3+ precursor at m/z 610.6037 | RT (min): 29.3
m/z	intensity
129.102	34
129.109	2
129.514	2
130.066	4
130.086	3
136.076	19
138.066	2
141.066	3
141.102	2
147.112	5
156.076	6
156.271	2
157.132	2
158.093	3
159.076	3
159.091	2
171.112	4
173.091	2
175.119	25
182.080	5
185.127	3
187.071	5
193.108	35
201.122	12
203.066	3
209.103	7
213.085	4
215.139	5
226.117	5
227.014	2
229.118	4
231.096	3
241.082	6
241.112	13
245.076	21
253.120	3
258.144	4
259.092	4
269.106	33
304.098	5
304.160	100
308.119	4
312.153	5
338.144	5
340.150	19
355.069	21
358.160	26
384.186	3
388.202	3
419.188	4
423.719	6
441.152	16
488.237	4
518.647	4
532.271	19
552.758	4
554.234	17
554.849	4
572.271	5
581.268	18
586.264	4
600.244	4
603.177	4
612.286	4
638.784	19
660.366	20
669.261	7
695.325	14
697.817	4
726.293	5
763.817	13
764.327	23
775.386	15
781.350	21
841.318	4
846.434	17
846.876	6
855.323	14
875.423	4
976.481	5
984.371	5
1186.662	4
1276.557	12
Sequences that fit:
  HMGDLN(+0.98)GEEADKLDER, probability 0.99
Calculated monoisotopic mass: 1828.7898 Da | Backbone bonds with an ion: 14 of 15 | Source protein: Midasin (MDN1, Q9NU22) | Protein positions: 4762-4777
Fragment annotation:
* 158.093 = y1-NH3
* 159.076 = int GE-CO
* 175.119 = y1
* 187.071 = int GE
* 201.122 = int DL-CO
* 229.118 = int DL
* 231.096 = int EE-CO
* 241.082 = int EE-H2O
* 241.112 = a2
* 245.076 = int DE
* 259.092 = int EE
* 269.106 = b2
* 304.098 = int MGD
* 304.160 = y2
* 308.119 = b3-H2O
* 340.150 = int LDE-H2O
* 358.160 = int LDE
* 388.202 = y6²⁺
* 419.188 = y3
* 423.719 = y7²⁺
* 441.152 = b4
* 488.237 = y8²⁺
* 532.271 = y4
* 552.758 = y9²⁺
* 554.234 = b5
* 572.271 = y10-H2O²⁺
* 581.268 = y10²⁺
* 638.784 = y11²⁺
* 660.366 = y5
* 669.261 = b6
* 695.325 = y12²⁺
* 726.293 = b7
* 763.817 = b14²⁺
* 775.386 = y6
* 781.350 = y14²⁺
* 846.434 = y7
* 846.876 = y15²⁺
* 855.323 = b8
* 984.371 = b9
* 1276.557 = y11

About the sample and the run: Biological source: Homo sapiens. Digest: trypsin. Fragmentation: HCD.